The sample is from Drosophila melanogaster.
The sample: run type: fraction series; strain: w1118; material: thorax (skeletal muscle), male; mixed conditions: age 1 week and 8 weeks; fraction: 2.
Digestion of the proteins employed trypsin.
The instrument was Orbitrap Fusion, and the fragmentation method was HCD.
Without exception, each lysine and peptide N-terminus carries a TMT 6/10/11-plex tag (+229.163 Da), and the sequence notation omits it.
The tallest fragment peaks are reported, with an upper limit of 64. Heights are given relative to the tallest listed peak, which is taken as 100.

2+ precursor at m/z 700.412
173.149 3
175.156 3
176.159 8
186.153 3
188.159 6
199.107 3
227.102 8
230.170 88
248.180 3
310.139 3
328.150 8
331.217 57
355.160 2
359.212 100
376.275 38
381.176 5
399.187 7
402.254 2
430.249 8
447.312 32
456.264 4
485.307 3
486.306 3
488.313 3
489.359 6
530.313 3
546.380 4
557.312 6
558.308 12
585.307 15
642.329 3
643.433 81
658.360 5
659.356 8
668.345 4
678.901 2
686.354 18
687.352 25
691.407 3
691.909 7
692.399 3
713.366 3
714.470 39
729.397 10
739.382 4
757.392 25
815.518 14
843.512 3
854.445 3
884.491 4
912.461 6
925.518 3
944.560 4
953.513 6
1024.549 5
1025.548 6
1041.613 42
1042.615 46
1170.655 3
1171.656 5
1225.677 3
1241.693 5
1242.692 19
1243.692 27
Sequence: EPETAPVAK
Conf.: secure
Other candidates: nothing close
PTMs: only the fixed ones
Monoisotopic mass: 1398.8124 Da
Share of listed intensity explained: 77%
Backbone bonds with an ion: 8 of 8
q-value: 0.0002
From protein: Cortactin, isoform A (Cortactin, Q9VDF4)
Organism: Drosophila melanogaster
Explained peaks:
  199.107 internal PE-28
  227.102 internal PE
  230.170 tag ion
  310.139 internal PET-18
  328.150 internal PET
  331.217 a1
  359.212 b1
  376.275 y1
  399.187 internal PETA
  447.312 y2
  456.264 b2
  546.380 y3
  557.312 a3
  585.307 b3
  643.433 y4
  658.360 a4
  668.345 b4-18
  686.354 b4
  691.407 precursor-18^2
  714.470 y5
  729.397 a5
  739.382 b5-18
  757.392 b5
  815.518 y6
  854.445 b6
  925.518 a7
  944.560 y7
  953.513 b7
  1024.549 b8
  1041.613 y8
  1042.615 y8 iso1
Likely co-fragmented peptide: EAQEPQIK [z=2] - b2 430.249, y2 489.359, b3 558.308, b4 687.352, y5 843.512, b6 912.461, b7 1025.548